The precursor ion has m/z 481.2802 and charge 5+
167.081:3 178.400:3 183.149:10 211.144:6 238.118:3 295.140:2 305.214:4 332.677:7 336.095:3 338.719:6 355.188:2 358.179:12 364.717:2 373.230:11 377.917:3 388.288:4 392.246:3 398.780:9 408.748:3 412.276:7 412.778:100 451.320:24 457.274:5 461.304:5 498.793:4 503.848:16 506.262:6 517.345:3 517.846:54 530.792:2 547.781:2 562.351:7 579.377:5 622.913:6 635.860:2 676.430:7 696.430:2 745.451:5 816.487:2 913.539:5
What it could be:
1. [TMTpro]-SK[TMTpro]PIPIM[Oxidation]PAS[Phospho]PQK[TMTpro], 99%
PTMs: a TMTpro tag on the N-terminus, a TMTpro tag on K2, oxidation on M7, phosphorylation on S10 and a TMTpro tag on K13 | From protein: Dynamin-1-like protein (DNM1L, O00429) | Taxon: Homo sapiens | Precursor neutral mass: 2401.365 Da | Residues whose order the peaks leave open: P5-I6, P8-S10
Peaks accounted for:
internal PI-CO	183.149
internal PI	211.144
intact tag	305.214
internal PAS[Phospho]	336.095
y3²⁺	338.719
internal PIM[Oxidation]	358.179
y4-H3PO4²⁺	373.230
b1	392.246
y5-H3PO4²⁺	408.748
b2²⁺	412.778
y1	451.320
y6-H3PO4²⁺	457.274
b3²⁺	461.304
y6²⁺	506.262
b4²⁺	517.846
y7-H3PO4²⁺	530.792
y2-NH3	562.351
y2	579.377
b6²⁺	622.913
y9-H3PO4²⁺	635.860
y3	676.430
b7²⁺	696.430
y4-H3PO4	745.451
y5-H3PO4	816.487
y6-H3PO4	913.539

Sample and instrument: Sample species: Homo sapiens. Digest: trypsin. Fragment spectra were generated by HCD and measured on Orbitrap Fusion Lumos.